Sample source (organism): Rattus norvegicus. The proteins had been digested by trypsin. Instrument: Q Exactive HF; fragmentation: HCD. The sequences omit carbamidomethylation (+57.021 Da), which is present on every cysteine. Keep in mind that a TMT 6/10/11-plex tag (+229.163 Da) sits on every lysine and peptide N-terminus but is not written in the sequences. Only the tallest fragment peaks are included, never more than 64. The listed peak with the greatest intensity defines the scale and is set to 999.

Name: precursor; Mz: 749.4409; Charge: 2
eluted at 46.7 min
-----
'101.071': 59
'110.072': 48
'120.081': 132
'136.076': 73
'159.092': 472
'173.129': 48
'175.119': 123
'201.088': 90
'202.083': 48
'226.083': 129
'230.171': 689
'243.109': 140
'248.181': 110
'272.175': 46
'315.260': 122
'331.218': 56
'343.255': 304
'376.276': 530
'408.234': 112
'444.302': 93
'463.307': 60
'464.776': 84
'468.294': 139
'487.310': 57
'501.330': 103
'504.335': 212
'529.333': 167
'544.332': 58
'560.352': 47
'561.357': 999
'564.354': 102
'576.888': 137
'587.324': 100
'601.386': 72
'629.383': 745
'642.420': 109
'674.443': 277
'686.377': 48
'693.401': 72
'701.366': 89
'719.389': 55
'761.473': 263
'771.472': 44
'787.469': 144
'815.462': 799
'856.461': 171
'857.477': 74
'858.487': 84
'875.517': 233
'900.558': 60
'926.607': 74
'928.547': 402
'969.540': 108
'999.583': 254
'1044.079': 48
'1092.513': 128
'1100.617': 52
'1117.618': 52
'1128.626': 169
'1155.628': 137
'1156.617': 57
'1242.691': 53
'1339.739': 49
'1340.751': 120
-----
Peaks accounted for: 136.076 -> Imm-Y, 159.092 -> Imm-W, 230.171 -> tag ion, 315.260 -> a1, 343.255 -> b1, 376.276 -> y1, 463.307 -> y2, 529.333 -> b2, 564.354 -> y3, 642.420 -> b3, 693.401 -> y4, 787.469 -> b4-H2O, 856.461 -> y5, 969.540 -> y6, 1155.628 -> y7
Candidates:
* LWIYETSK (prob. 0.99)
Modified residues: only the fixed ones; Molecular formula: C66[13C]8H114N12[15N]2O18; Theoretical neutral mass: 1496.8645 Da; Precursor mass error: +1.9 ppm; Intensity explained: 30%; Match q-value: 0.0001; Protein: Ig-like domain-containing protein (A0ABK0LPM5); Residues: 45-52; Taxon: Rattus norvegicus; Observed mass: 1496.867 Da; Order taken from the database: none
Further peaks fit a co-eluting peptide: TLGQWIAENQNSLGQK, 3+, precursor 749.08. Ions: 444.302 -> b2, 504.335 -> y2, 561.357 -> y3, 629.383 -> b4, 674.443 -> y4, 761.473 -> y5, 815.462 -> b5, 875.517 -> y6, 928.547 -> b6, 999.583 -> b7, 1117.618 -> y8, 1128.626 -> b8